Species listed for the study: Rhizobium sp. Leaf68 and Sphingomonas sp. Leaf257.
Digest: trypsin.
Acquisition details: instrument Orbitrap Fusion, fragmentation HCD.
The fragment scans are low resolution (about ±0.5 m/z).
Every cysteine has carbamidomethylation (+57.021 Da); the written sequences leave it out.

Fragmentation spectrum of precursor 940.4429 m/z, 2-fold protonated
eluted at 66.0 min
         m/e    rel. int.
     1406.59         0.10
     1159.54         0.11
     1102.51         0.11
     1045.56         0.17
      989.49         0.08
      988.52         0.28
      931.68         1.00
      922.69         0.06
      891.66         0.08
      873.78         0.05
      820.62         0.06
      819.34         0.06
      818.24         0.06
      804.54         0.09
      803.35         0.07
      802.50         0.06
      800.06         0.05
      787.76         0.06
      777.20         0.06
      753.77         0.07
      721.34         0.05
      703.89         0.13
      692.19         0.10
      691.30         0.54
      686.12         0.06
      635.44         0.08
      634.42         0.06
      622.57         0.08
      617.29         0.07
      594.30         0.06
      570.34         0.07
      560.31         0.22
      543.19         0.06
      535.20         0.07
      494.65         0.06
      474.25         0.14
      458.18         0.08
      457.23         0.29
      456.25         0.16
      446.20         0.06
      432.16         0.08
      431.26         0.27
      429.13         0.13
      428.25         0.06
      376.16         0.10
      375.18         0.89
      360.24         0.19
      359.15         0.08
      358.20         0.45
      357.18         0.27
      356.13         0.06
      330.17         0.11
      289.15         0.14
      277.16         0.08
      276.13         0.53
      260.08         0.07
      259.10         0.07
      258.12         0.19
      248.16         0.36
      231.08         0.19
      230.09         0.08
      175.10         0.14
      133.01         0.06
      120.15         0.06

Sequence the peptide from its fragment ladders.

The precursor ion at m/z 940.4429 carries charge 2+, so its neutral mass is 1878.871 Da.

y series read C-terminus first; origin at water plus a proton (19.018):
y1 175.10: +156.08 = R
y2 289.15: +114.05 = N
y3 360.24: +71.09 = A
y4 431.26: +71.02 = A
y5 560.31: +129.05 = E
y6 691.30: +130.99 = M
y7 804.54: +113.24 = L/I
y9 988.52: +183.98 = tentatively A + L/I, or P + S, order unknown
y10 1045.56: +57.04 = G
y11 1102.51: +56.95 = G
y12 1159.54: +57.03 = G
y14 1406.59: +247.05 = tentatively C(+57.02) + S, order unknown
What is left from the last y ion to MH+: 473.29 = an unassigned stretch

b ladder from the N-terminus, baseline proton = 1.007:
b2 276.13: +275.12 = tentatively C(+57.02) + D, or F + K/Q, or K/Q + M(+15.99), order unknown
b3 375.18: +99.05 = V
b4 474.25: +99.07 = V
b5 634.42: +160.17 = C(+57.02)
b6 721.34: +86.92 = S
b ion 989.49: +268.15 = tentatively H + M, order unknown

The complement of y 988.52 lies 97.12 from b 989.49: P
The complement of y 804.54 lies 86.86 from b 989.49: S

Reading, N- to C-terminus: [275.12 Da]VVCSGGGPSLMEAANR (unresolved stretches are given as masses). Leu and Ile weigh the same, so both are written L.

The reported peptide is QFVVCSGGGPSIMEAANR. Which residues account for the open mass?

275.12 = QF (calculated 275.127)
Total: 1878.872 Da calculated, 1878.871 Da from the precursor.

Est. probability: 99%
Fragment assignments:
y1+ 175.10
y2+ 289.15
y3+ 360.24
y4+ 431.26
y5+ 560.31
y6+ 691.30
y7+ 804.54
y9+ 988.52
y9++ 494.65
y10+ 1045.56
y11+ 1102.51
y12+ 1159.54
y14+ 1406.59
y14++ 703.89
b2+ 276.13
b3+ 375.18
b4+ 474.25
b5+ 634.42
b6+ 721.34
b10+ 989.49
b2-H2O+ 258.12
b3-H2O+ 357.18
b3-NH3+ 358.20
b4-H2O+ 456.25
b4-NH3+ 457.23
b5-NH3+ 617.29
b8-NH3+ 818.24
a2+ 248.16
a4+ 446.20
parent-H2O++ 931.68
immonium F 120.15
b3-NH3+ 13C 359.15
b3+ 13C 376.16
y4+ 13C 432.16
b4-NH3+ 13C 458.18
y6+ 13C 692.19